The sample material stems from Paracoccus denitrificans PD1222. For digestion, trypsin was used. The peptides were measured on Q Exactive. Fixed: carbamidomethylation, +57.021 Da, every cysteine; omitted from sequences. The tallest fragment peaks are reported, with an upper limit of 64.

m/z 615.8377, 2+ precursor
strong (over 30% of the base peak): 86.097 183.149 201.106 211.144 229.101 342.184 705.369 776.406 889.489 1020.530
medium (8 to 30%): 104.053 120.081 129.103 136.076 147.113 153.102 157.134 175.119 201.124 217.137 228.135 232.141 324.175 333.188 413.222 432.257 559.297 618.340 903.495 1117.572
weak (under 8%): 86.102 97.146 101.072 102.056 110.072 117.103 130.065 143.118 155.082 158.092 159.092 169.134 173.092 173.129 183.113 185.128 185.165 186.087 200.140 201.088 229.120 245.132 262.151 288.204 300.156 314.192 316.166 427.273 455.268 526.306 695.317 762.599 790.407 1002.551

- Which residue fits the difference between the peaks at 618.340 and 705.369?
  Observed difference: 87.029. Matching residue: serine (S). Residue mass: 87.032.

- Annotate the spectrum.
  [(175.119, "y1 +R"), (262.151, "y2 +S"), (333.188, "y3 +A"), (432.257, "y4 +V"), (618.340, "y5 +W"), (705.369, "y6 +S"), (776.406, "y7 +A"), (889.489, "y8 +I"), (1020.530, "y9 +M"), (559.297, "y10^2 +P"), (211.144, "b2 +LP"), (342.184, "b3 +M"), (455.268, "b4 +I"), (526.306, "b5 +A"), (158.092, "y1-NH3"), (324.175, "b3-H2O"), (183.149, "a2"), (314.192, "a3"), (427.273, "a4"), (157.134, "IA-CO internal"), (185.128, "IA internal"), (201.106, "PM-CO internal"), (217.137, "MI-CO internal"), (229.101, "PM internal"), (245.132, "MI internal"), (413.222, "PMIA internal"), (86.097, "immonium L/I"), (104.053, "immonium M"), (159.092, "immonium W")]

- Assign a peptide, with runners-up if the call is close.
  LPMIASWVASR (99%)